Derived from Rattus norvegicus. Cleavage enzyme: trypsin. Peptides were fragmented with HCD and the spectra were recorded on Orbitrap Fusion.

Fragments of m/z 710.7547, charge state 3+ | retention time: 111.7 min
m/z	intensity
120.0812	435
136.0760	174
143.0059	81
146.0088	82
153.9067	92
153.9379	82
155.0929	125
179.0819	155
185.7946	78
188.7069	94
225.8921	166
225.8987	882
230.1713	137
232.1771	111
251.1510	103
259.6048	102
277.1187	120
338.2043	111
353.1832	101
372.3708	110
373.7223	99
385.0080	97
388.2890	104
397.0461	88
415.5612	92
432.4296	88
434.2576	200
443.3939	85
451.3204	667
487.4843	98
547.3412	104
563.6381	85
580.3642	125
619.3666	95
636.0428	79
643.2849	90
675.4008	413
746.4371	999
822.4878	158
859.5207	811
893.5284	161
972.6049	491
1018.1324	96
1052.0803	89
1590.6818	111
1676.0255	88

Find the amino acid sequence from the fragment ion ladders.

The precursor at m/z 710.7547 with charge 3+ has a neutral mass of 2129.242 Da.

Reading the y ions from the C-terminus, with water plus a proton (19.018) as the start:
y1 451.3204: +432.3026 = K(+304.21)
y2 580.3642: +129.0438 = E
y4 822.4878: +242.1236 = possibly E + L/I (order not shown)
y5 893.5284: +71.0406 = A
Delta mass, final y ion to intact peptide (MH+): 1236.72 = a stretch that the mass alone does not identify

b ions read from the N-terminal end; the starting point is a proton (1.007):
b1 434.2576: +433.2503 = E with the terminal +304.21
b2 547.3412: +113.0836 = L/I
b3 675.4008: +128.0596 = Q
b4 746.4371: +71.0363 = A
b5 859.5207: +113.0836 = L/I
b6 972.6049: +113.0842 = L/I

b 972.6049 plus y 893.5284 differs from the neutral mass plus two protons by 265.12 = possibly H + Q (order not shown)

So far the sequence reads (tmtpro)-ELQALL[265.12 Da]A[242.1236 Da]EK(tmtpro), with masses in place of the unread parts. Leu and Ile weigh the same, so both are written L.

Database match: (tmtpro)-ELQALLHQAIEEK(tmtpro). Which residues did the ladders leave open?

265.12: HQ, 265.117 by calculation
242.1236: IE, 242.127 by calculation
Total: 2129.234 Da calculated, 2129.242 Da from the precursor.

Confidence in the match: firm, 99%
Fragment ions: 746.4371 -> b4 | 859.5207 -> b5 | 451.3204 -> y1 | 972.6049 -> b6 | 675.4008 -> b3 | 434.2576 -> b1 | 893.5284 -> y5 | 822.4878 -> y4 | 580.3642 -> y2 | 547.3412 -> b2 | 251.1510 -> internal LH | 619.3666 -> b8(2+)